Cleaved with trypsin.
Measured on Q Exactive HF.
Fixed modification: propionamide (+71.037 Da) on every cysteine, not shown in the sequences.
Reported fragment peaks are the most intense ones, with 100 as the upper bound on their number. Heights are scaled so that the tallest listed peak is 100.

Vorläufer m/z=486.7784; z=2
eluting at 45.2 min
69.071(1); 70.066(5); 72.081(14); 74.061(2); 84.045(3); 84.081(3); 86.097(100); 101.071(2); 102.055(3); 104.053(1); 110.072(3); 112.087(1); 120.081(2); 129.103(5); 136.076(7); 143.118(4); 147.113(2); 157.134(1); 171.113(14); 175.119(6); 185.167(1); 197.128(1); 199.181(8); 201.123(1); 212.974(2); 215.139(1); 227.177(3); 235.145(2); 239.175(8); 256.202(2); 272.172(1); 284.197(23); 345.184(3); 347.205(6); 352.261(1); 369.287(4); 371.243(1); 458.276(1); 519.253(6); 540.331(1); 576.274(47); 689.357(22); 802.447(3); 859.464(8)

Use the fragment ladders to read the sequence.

The precursor's neutral mass is 971.542 Da, given m/z 486.7784 and charge 2+.

y series | from C-terminus | start H2O + H+ (19.018):
y1 175.119: +156.101 = R
y3 347.205: +172.086 = possibly A + T (order not shown)
y5 519.253: +172.048 = possibly D + G (order not shown)
y6 576.274: +57.021 = G
y7 689.357: +113.083 = L/I
y8 802.447: +113.090 = L/I
y9 859.464: +57.017 = G
Last y ion to MH+: 113.09 = L/I

b ions in order from the N-terminus, measured from a proton (1.007):
b2 171.113: +170.106 = possibly A + V, or G + L/I (order not shown)
b3 284.197: +113.084 = L/I

From these steps alone: LGLLG[172.048 Da][172.086 Da]R. L = Leu or Ile.

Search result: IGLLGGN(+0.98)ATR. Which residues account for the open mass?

172.048 Da is GN(+0.98), whose residues add up to 172.048.
172.086 Da is AT, whose residues add up to 172.085.
Peptide mass: 971.540 Da (calculated).

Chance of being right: 98%
Peaks accounted for: imm. T 74.061 | imm. L/I 86.097 | imm. R-NH3 112.087 | a2 143.118 | b2 171.113 | y1 175.119 | int LL-CO 199.181 | int LL 227.177 | a3 256.202 | b3 284.197 | y7++ 345.184 | y3 347.205 | y5 519.253 | y6 576.274 | y7 689.357 | y8 802.447 | y9 859.464